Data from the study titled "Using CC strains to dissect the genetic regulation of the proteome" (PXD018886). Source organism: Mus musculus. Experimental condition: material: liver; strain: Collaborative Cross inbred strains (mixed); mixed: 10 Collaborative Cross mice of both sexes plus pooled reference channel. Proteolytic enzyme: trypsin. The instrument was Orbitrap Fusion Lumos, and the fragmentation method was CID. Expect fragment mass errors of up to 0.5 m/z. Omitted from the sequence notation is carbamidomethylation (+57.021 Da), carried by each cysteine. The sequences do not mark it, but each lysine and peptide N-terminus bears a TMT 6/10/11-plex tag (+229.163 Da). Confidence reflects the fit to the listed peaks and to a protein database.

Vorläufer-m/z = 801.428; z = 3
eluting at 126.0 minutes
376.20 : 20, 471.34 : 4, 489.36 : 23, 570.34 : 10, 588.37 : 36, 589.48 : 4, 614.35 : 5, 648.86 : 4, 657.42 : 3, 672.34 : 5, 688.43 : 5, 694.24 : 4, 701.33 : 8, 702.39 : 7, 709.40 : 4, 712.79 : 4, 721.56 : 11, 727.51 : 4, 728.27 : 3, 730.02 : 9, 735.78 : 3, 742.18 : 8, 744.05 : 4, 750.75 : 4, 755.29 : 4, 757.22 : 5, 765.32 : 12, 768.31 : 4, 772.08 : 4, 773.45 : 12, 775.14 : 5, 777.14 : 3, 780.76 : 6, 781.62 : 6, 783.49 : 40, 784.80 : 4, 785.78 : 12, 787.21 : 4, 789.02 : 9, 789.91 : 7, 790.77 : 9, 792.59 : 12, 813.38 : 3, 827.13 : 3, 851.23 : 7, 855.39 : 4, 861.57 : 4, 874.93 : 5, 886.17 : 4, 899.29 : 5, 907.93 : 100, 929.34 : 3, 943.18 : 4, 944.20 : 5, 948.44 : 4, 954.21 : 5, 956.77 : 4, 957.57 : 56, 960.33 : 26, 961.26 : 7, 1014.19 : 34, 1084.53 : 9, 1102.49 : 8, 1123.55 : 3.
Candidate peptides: {"FM[Oxidation]MGTFPGCLADQIVLK": "50%", "FMM[Oxidation]GTFPGCLADQIVLK": "50%"}
Same sequence; the site is what is uncertain.
Source protein: Small ribosomal subunit protein uS3m (Mrps24, Q9CQV5)
Protein positions: 95-111
Protein's organism: Mus musculus
Neutral mass: 2401.262 Da
What each peak is, taking the likeliest candidate:
376.20 : 20 [y1], 471.34 : 4 [y2-H2O], 489.36 : 23 [y2], 570.34 : 10 [y3-H2O], 588.37 : 36 [y3], 589.48 : 4 [y3 iso1], 614.35 : 5 [?], 648.86 : 4 [?], 657.42 : 3 [?], 672.34 : 5 [?], 688.43 : 5 [?], 694.24 : 4 [?], 701.33 : 8 [y4], 702.39 : 7 [?], 709.40 : 4 [?], 712.79 : 4 [?], 721.56 : 11 [?], 727.51 : 4 [?], 728.27 : 3 [?], 730.02 : 9 [b11++], 735.78 : 3 [?], 742.18 : 8 [?], 744.05 : 4 [?], 750.75 : 4 [?], 755.29 : 4 [?], 757.22 : 5 [?], 765.32 : 12 [?], 768.31 : 4 [?], 772.08 : 4 [?], 773.45 : 12 [?], 775.14 : 5 [?], 777.14 : 3 [?], 780.76 : 6 [?], 781.62 : 6 [?], 783.49 : 40 [?], 784.80 : 4 [?], 785.78 : 12 [?], 787.21 : 4 [?], 789.02 : 9 [?], 789.91 : 7 [?], 790.77 : 9 [?], 792.59 : 12 [?], 813.38 : 3 [b5], 827.13 : 3 [?], 851.23 : 7 [?], 855.39 : 4 [?], 861.57 : 4 [?], 874.93 : 5 [?], 886.17 : 4 [?], 899.29 : 5 [?], 907.93 : 100 [b14++], 929.34 : 3 [?], 943.18 : 4 [?], 944.20 : 5 [?], 948.44 : 4 [?], 954.21 : 5 [?], 956.77 : 4 [?], 957.57 : 56 [b15++], 960.33 : 26 [b6], 961.26 : 7 [b6 iso1], 1014.19 : 34 [b16++], 1084.53 : 9 [?], 1102.49 : 8 [?], 1123.55 : 3 [?].